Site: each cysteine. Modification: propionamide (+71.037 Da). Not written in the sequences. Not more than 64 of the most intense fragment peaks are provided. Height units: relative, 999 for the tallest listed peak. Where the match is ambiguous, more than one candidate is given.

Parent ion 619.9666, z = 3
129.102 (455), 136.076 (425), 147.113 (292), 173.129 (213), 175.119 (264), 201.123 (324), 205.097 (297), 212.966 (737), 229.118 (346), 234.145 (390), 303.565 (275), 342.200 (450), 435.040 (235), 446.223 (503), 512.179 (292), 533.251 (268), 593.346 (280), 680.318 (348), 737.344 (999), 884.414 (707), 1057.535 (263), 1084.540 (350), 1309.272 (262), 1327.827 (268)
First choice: EAMTDIISLFGFSPN(+0.98)SK
Estimated confidence: 98%
Modified residues: deamidation on N15; Monoisotopic mass: 1856.8866 Da; Intensity explained: 64%; Backbone bonds with an ion: 8 of 16; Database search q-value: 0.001; From protein: Carnitine O-palmitoyltransferase 1, muscle isoform (CPT1A, A0A3Q1M507); Taxon: Bos taurus; Measured neutral mass: 1856.878 Da
Fragment annotation: y1-H2O = 129.102, y1 = 147.113, int(IS-CO) = 173.129, int(IS) = 201.123, int(FG) = 205.097, int(DI) = 229.118, y2 = 234.145, int(DII) = 342.200, y4 = 446.223, y5 = 533.251, y6 = 680.318, y7 = 737.344, y8 = 884.414, y10 = 1084.540

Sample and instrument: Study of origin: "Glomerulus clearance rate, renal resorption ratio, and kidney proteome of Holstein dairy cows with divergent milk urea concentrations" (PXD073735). Biological source: Bos taurus. Proteolysis was carried out with trypsin. The experiment used Q Exactive HF as its mass spectrometer.